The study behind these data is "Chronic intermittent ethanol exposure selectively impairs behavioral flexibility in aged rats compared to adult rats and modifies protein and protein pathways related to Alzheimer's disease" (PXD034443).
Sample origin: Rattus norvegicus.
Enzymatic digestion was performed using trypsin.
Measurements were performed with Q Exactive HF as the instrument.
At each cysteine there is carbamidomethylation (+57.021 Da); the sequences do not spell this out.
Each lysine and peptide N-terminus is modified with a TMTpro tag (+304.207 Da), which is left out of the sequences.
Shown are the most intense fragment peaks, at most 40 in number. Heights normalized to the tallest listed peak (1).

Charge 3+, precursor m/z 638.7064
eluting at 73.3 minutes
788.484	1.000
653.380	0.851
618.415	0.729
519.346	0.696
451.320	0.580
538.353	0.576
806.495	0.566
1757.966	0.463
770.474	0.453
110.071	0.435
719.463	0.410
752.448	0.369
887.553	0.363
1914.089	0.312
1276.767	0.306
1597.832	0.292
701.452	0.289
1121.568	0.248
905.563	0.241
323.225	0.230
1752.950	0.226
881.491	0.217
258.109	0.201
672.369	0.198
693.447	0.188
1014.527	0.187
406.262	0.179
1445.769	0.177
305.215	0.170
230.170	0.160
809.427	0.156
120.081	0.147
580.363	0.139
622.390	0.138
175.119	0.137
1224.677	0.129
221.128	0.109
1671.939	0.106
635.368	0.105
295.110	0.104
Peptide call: TIVTSVQEVDSK
Reliability: secure, 99%
PTMs: only the fixed ones | Formula: C71[13C]14H146N16[15N]4O28 | Calculated mass: 1913.0967 Da | Mass error: +0.4 ppm | Protein match: Basigin (Bsg, P26453) | Residues: 141-152 | Organism: Rattus norvegicus | Neutral mass: 1913.097 Da | Termini: one end was not made by the enzyme | Residues the ladder does not order: none
Peaks accounted for: 258.109 = internal-QE, 305.215 = intact tag, 406.262 = b1, 451.320 = y1, 519.346 = b2, 538.353 = y2, 618.415 = b3, 635.368 = y3-H2O, 653.380 = y3, 701.452 = b4-H2O, 719.463 = b4, 752.448 = y4, 788.484 = b5-H2O, 806.495 = b5, 881.491 = y5, 887.553 = b6-H2O, 905.563 = b6, 1445.769 = b11-H2O